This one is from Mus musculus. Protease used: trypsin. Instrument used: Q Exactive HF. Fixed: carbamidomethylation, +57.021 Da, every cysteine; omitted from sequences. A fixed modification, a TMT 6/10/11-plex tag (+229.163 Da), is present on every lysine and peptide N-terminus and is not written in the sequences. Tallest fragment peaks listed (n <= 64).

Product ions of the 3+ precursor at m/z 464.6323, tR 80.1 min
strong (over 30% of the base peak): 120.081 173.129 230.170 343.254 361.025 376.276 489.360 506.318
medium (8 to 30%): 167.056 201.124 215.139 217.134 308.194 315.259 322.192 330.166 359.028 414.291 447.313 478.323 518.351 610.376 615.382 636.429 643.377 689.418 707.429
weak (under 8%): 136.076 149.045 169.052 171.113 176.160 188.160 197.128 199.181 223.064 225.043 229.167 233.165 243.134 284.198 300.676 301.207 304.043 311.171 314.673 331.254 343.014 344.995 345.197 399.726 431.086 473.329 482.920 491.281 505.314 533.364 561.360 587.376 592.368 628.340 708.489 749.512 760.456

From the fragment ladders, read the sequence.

Charge 3+ and m/z 464.6323 put the neutral mass of the precursor at 1390.875 Da.

y series, read from the C-terminus, starting from water plus a proton (19.018):
y1 376.276: +357.258 = K(+229.16)
y2 489.360: +113.084 = L/I
y3 636.429: +147.069 = F
y4 749.512: +113.083 = L/I
From: last y ion; to: whole peptide (MH+); difference: 642.37 = a gap, left open

b series, read from the N-terminus, beginning at a proton (1.007):
b1 343.254: +342.247 = L/I with the terminal +229.16
b2 506.318: +163.064 = Y
b3 643.377: +137.059 = H

Matched to LYHLFLK, 1390.874 Da calc. The masses do not tell L from I, so that choice is not read from the ladders.

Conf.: high
Peak identities: immonium F 120.081; immonium Y 136.076; tag ion 230.170; a1 315.259; b3++ 322.192; b1 343.254; y1 376.276; a2 478.323; y2 489.360; b2 506.318; a3 615.382; y3 636.429; b3 643.377; y4 749.512